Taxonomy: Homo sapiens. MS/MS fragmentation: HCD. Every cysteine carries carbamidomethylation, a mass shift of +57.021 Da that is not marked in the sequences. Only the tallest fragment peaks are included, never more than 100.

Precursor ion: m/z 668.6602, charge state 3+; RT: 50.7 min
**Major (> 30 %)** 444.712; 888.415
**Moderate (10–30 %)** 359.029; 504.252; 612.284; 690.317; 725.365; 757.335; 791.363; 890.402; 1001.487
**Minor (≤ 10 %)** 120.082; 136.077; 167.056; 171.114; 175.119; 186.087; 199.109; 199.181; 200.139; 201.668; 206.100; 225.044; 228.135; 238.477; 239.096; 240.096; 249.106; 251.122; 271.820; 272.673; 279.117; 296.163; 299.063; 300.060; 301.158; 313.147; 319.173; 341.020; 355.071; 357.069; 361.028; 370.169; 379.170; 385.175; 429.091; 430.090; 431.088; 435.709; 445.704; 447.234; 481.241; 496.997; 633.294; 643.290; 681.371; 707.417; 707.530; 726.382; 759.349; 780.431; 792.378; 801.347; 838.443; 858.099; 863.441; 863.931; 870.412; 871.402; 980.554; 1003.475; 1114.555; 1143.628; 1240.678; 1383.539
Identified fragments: 120.082 [imm F], 171.114 [internal-PT-CO], 175.119 [y1], 186.087 [internal-AN], 199.109 [internal-PT], 251.122 [a2], 279.117 [b2], 296.163 [internal-PPT], 301.158 [y3-H2O], 319.173 [y3], 385.175 [internal-PTGE], 435.709 [y9-H2O^2], 444.712 [y9^2], 447.234 [y4], 481.241 [internal-PPTAN], 504.252 [y5], 612.284 [internal-PPTANM], 633.294 [y6], 690.317 [y7], 759.349 [b7], 791.363 [y8], 863.441 [y17^2], 870.412 [y9-H2O], 888.415 [y9], 1003.475 [b9]
Peptide matches:
1) MFPPTANMLLPTGEGQSGR, probability 99%
Modifications: none
Bond coverage: 11 of 18
Protein match: Methyl-CpG-binding domain protein 5 (MBD5, Q9P267)
Residues: 623-641
Species: Homo sapiens
Measured neutral mass: 2002.959 Da